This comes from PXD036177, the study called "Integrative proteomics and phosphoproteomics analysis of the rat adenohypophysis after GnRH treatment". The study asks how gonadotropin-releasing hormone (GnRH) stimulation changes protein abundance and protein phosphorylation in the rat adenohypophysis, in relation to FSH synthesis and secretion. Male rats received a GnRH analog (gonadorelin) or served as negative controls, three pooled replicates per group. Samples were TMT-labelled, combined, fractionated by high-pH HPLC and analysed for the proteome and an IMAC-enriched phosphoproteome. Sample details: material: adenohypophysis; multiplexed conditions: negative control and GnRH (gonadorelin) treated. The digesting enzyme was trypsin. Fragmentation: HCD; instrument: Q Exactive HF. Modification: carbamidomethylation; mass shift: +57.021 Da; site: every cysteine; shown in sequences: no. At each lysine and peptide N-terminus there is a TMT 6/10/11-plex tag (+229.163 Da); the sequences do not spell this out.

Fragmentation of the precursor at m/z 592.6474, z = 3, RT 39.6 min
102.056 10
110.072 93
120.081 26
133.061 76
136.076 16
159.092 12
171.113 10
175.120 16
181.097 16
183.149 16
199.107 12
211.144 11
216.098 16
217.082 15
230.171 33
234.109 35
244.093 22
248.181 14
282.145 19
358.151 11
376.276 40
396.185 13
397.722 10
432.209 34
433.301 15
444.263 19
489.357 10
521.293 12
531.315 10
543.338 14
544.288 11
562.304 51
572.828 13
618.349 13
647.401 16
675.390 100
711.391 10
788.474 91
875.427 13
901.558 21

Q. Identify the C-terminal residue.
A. Asparagine (N)

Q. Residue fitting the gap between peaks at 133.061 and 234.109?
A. Subtraction gives 101.048, which matches the residue mass of threonine (T) (101.048).

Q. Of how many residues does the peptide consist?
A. 15 residues.

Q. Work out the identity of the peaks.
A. 675.390 = b5, 788.474 = b6, 133.061 = y1, 562.304 = b4, 234.109 = y2, 432.209 = y4, 230.171 = whole tag, 244.093 = NE internal, 901.558 = b7, 216.098 = y2-H2O, 181.097 = PT-H2O internal, 217.082 = y2-NH3, 199.107 = PT internal, 171.113 = PT-CO internal, 102.056 = Imm-E

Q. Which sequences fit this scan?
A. ASSSILINEAEPTTN
ID confidence: confident